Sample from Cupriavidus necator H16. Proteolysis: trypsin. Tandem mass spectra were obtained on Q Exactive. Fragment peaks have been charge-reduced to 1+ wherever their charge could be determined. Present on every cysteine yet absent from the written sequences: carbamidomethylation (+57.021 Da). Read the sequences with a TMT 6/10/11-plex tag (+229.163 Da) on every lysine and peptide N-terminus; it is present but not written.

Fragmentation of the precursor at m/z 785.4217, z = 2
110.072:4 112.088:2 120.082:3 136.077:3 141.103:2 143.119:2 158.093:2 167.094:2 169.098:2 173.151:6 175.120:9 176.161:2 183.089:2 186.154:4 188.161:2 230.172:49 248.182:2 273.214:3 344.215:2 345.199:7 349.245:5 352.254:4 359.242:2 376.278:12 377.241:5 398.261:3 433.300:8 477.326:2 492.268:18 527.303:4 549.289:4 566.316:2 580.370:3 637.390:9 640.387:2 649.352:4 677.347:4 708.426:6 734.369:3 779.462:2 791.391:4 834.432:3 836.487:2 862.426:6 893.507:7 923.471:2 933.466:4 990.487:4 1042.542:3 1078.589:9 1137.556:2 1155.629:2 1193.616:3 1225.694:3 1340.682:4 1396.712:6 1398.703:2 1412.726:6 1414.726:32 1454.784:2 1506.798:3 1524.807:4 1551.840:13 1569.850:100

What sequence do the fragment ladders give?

Neutral mass 1568.829 Da (precursor m/z 785.4217, 2+).

y series from the C-terminal end, starting value H2O + H+ (19.018):
y1 376.278: +357.260 = K(+229.16)
y2 433.300: +57.022 = G
y3 580.370: +147.070 = F
y4 637.390: +57.020 = G
y5 708.426: +71.036 = A
y6 779.462: +71.036 = A
y7 836.487: +57.025 = G
y8 893.507: +57.020 = G
y10 1078.589: +185.082 = possibly A + N, or G + Q (order not shown)
y11 1193.616: +115.027 = D
Spacing between the final y ion and MH+: 376.22 = F with the terminal +229.16

The b-ion series, read from the N-terminus, with a start of 1.007 (one proton):
b1 377.241: +376.234 = F with the terminal +229.16
b2 492.268: +115.027 = D
b3 549.289: +57.021 = G
b4 677.347: +128.058 = Q
b5 734.369: +57.022 = G
b6 791.391: +57.022 = G
b7 862.426: +71.035 = A
b8 933.466: +71.040 = A
b9 990.487: +57.021 = G
b10 1137.556: +147.069 = F
Between the last b ion and the whole peptide (MH+ - H2O): 414.27 = possibly G + K(+229.16) (order not shown)

Record: peptide FDGQGGAAGFGK, matched; mass 1568.835 Da, calculated.

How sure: 99%
Fragment annotation: 376.278: y1; 433.300: y2; 580.370: y3; 637.390: y4; 708.426: y5; 779.462: y6; 836.487: y7; 893.507: y8; 1078.589: y10; 1193.616: y11; 377.241: b1; 492.268: b2; 549.289: b3; 677.347: b4; 734.369: b5; 791.391: b6; 862.426: b7; 933.466: b8; 990.487: b9; 1137.556: b10; 349.245: a1; 649.352: a4; 834.432: a7; 1569.850: p; 120.082: Imm-F; 230.172: whole tag